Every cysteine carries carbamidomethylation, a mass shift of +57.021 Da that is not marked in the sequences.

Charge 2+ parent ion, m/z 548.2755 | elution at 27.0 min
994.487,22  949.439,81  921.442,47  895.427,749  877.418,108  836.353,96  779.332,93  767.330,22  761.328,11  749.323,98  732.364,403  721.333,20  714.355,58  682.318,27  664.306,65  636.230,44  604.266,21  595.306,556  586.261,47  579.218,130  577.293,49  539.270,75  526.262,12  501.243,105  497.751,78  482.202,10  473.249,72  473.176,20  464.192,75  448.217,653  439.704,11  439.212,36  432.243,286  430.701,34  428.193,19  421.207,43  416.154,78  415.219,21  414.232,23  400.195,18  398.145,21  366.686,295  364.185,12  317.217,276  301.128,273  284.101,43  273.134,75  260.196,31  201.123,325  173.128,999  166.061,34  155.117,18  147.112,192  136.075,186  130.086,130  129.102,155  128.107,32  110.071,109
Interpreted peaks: y1 = 147.112, y2 = 260.196, y3 = 317.217, y4 = 432.243, y5 = 595.306, y6 = 732.364, y6^2+ = 366.686, y7 = 895.427, y7^2+ = 448.217, y8 = 994.487, y8^2+ = 497.751, b2 = 201.123, b3 = 364.185, b4 = 501.243, b5 = 664.306, b6 = 779.332, b7 = 836.353, b8 = 949.439, y1-H2O = 129.102, y1-NH3 = 130.086, y4-H2O = 414.232, y4-NH3 = 415.219, y7-NH3^2+ = 439.704, b6-H2O = 761.328, a2 = 173.128, a4 = 473.249, a8 = 921.442, p-H2O^2+ = 539.270, internal YH-CO = 273.134, internal YH = 301.128, internal VYH = 400.195, internal HYN[Deamidated] = 416.154, internal YHY = 464.192, internal HYN[Deamidated]G = 473.176, internal YHYN[Deamidated] = 579.218, Imm-H = 110.071, Imm-Y = 136.075
Candidate peptides:
#1 TVYHYN[Deamidated]GLK: 99%
Formula: C51H74N12O15
Calculated monoisotopic mass: 1094.5397 Da
Matched intensity: 90%
From protein: Ubiquitin carboxyl-terminal hydrolase MINDY-3 (MINDY3, Q9H8M7)
Order not fixed by the main ion series: none

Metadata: The sample was prepared from Homo sapiens. Fragmentation | HCD.